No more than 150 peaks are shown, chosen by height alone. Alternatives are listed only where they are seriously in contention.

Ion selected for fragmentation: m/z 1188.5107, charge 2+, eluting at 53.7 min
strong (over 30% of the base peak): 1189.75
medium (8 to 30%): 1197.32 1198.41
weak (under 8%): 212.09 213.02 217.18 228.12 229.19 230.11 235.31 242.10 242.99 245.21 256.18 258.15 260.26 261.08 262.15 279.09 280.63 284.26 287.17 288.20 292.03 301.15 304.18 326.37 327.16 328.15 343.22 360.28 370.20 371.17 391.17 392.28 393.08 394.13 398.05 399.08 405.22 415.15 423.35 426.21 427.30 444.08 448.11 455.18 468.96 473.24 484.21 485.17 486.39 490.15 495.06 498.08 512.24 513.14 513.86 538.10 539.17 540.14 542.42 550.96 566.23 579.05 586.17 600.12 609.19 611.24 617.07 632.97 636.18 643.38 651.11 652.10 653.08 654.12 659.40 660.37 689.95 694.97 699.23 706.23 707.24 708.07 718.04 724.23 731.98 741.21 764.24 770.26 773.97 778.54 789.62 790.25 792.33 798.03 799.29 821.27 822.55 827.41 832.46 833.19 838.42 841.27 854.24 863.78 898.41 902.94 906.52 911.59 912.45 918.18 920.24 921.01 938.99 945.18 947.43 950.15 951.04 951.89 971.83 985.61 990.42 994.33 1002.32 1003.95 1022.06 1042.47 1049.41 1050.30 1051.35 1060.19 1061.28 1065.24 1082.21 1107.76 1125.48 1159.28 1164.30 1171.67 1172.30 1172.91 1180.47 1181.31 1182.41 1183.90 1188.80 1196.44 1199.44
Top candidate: FREGTDDEMDMPNWNFMLK (confident)
Molecular formula: C103H150N26O33S3
Calculated mass: 2375.0021 Da
Mass error: +2.0 ppm
Intensity explained: 14%
Cleavages seen: 10 of 18
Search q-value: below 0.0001
Species: Bacillus subtilis
Measured neutral mass: 2375.007 Da
Residues whose order the peaks leave open: F1-R2, E3-G4, T5-D6, E8-D10, P12-N13, W14-N15, L18-K19
Peak identities:
242.10: y2-H2O
260.26: y2
304.18: b2
391.17: y3
405.22: a3
415.15: b3-H2O
473.24: b4-NH3
490.15: b4
538.10: y4
706.23: b6
707.24: b6 iso1
821.27: b7
838.42: y6
1049.41: y8
1180.47: y9
1196.44: b10

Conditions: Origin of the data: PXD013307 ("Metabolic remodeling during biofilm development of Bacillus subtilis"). Taxon: Bacillus subtilis subsp. subtilis NCIB 3610 = ATCC 6051 = DSM 10. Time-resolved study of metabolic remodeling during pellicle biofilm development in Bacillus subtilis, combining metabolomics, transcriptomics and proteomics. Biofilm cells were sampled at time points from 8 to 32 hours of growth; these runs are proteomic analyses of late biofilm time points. Conditions of this sample: strain: NCIB 3610; material: pellicle biofilm cells; time: 32 h. Cleaved with trypsin. Fragmentation was carried out by HCD. Fragment masses are of low resolution, good to about 0.5 m/z.